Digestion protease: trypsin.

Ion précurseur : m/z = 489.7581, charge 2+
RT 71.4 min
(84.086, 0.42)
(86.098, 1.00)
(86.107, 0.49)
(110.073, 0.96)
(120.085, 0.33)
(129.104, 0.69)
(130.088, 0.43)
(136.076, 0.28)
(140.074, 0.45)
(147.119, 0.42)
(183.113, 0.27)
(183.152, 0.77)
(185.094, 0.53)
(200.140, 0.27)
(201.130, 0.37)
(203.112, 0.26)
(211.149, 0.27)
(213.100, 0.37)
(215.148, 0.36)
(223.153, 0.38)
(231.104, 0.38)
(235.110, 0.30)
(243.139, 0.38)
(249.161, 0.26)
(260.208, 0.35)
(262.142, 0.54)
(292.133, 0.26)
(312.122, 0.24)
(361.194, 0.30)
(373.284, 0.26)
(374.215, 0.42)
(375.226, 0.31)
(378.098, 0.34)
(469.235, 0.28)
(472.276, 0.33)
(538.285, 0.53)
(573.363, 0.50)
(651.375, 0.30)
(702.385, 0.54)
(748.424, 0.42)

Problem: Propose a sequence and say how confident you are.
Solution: ETPIYLDK
Conf.: 0.99

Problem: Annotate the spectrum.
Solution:
262.142 → y2
375.226 → y3
538.285 → y4
651.375 → y5
748.424 → y6
129.104 → y1-H2O
130.088 → y1-NH3
86.098 → immonium L/I
136.076 → immonium Y

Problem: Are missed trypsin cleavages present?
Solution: Count: 0.

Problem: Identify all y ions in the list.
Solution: y2, y3, y4, y5 and y6.